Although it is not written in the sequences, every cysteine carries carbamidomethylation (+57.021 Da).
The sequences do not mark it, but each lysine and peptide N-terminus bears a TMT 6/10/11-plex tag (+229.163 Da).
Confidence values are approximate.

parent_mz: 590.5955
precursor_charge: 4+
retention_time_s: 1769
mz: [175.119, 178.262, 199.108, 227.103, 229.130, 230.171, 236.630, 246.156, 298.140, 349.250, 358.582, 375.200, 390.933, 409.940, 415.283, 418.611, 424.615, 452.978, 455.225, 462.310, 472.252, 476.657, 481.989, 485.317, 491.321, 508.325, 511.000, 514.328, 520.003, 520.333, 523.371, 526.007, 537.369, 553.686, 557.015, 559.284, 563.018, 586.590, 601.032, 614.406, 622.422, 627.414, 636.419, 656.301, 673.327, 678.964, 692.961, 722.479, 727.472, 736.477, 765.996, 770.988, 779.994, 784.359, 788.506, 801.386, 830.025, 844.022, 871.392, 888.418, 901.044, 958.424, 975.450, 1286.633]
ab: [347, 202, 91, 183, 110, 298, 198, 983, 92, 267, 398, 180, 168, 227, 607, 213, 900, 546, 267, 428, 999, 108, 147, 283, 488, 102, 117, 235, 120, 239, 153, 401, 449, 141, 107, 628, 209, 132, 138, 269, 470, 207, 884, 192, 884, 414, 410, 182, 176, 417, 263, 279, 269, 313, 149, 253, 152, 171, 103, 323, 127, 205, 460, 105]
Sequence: KKEPTISSQNSPEAR (0.99)
Modified residues: only the fixed ones
Monoisotopic mass: 2358.3476 Da
Cleavages seen: 12 of 14
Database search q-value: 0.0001
Order not fixed by the main ion series: K1-E3
Labelled peaks: y1 = 175.119, internal-PT = 199.108, internal-EP = 227.103, y2-NH3 = 229.130, tag ion = 230.171, y4++ = 236.630, y2 = 246.156, internal-PEA = 298.140, b3+++ = 358.582, y3 = 375.200, b4+++ = 390.933, b5+++ = 424.615, y4-NH3 = 455.225, b6+++ = 462.310, y4 = 472.252, b7+++ = 491.321, b8+++ = 520.333, b3++ = 537.369, y5 = 559.284, b9+++ = 563.018, b10+++ = 601.032, b5-H2O++ = 627.414, b5++ = 636.419, y6-NH3 = 656.301, y6 = 673.327, b6++ = 692.961, b7-H2O++ = 727.472, b7++ = 736.477, b8-H2O++ = 770.988, b8++ = 779.994, y7-NH3 = 784.359, y7 = 801.386, b9++ = 844.022, y8-NH3 = 871.392, y8 = 888.418, b10++ = 901.044, y9-NH3 = 958.424, y9 = 975.450, y12 = 1286.633

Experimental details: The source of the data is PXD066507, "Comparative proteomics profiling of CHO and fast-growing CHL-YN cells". The sample was prepared from Cricetulus griseus. Sample conditions: tmt channels: CHO-K1-IgG cells, CHL-YN-IgG cells, lung tissue (triplicates); fraction: 24. Digestion of the proteins employed trypsin. Recorded with HCD fragmentation (instrument: Orbitrap Fusion Lumos).